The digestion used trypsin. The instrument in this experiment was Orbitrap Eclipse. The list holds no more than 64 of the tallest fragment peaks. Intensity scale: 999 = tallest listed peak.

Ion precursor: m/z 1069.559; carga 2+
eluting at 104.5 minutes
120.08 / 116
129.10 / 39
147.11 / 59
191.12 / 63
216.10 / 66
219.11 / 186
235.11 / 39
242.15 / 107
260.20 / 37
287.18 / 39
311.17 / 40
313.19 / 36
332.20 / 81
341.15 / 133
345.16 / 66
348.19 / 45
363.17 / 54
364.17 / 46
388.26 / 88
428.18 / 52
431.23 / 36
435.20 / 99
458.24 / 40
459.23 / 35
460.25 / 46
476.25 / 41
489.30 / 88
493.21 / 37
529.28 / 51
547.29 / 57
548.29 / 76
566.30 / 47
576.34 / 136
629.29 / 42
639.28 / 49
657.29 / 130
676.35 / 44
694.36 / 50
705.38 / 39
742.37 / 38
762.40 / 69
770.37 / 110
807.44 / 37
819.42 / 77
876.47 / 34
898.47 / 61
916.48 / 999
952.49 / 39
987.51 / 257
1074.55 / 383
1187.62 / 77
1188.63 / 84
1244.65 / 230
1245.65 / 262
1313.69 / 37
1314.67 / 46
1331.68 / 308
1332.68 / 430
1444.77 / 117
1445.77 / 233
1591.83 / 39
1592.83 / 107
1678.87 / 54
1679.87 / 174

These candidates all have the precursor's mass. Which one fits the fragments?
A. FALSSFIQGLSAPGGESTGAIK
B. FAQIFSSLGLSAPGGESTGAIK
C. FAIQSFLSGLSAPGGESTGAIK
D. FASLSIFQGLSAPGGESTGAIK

The answer is FAIQSFLSGLSAPGGESTGAIK, option C.

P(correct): 99%
Peak identities:
- 147.11: y(1)
- 260.20: y(2)
- 388.26: y(4)
- 489.30: y(5)
- 576.34: y(6)
- 705.38: y(7)
- 762.40: y(8)
- 819.42: y(9)
- 916.48: y(10)
- 987.51: y(11)
- 1074.55: y(12)
- 1187.62: y(13)
- 1244.65: y(14)
- 1331.68: y(15)
- 1444.77: y(16)
- 1591.83: y(17)
- 1678.87: y(18)
- 219.11: b(2)
- 332.20: b(3)
- 460.25: b(4)
- 547.29: b(5)
- 694.36: b(6)
- 807.44: b(7)
- 129.10: y(1)-H2O
- 898.47: y(10)-H2O
- 529.28: b(5)-H2O
- 676.35: b(6)-H2O
- 876.47: b(8)-H2O
- 191.12: a(2)
- 216.10: internal-QS
- 235.11: internal-SF
- 242.15: internal-IQ
- 313.19: internal-AIQ
- 341.15: internal-PGGE
- 345.16: internal-QSF-H2O
- 348.19: internal-SFL
- 363.17: internal-QSF
- 428.18: internal-PGGES
- 476.25: internal-IQSF
- 120.08: immonium F
- 1188.63: y(13) iso1
- 1245.65: y(14) iso1
- 1332.68: y(15) iso1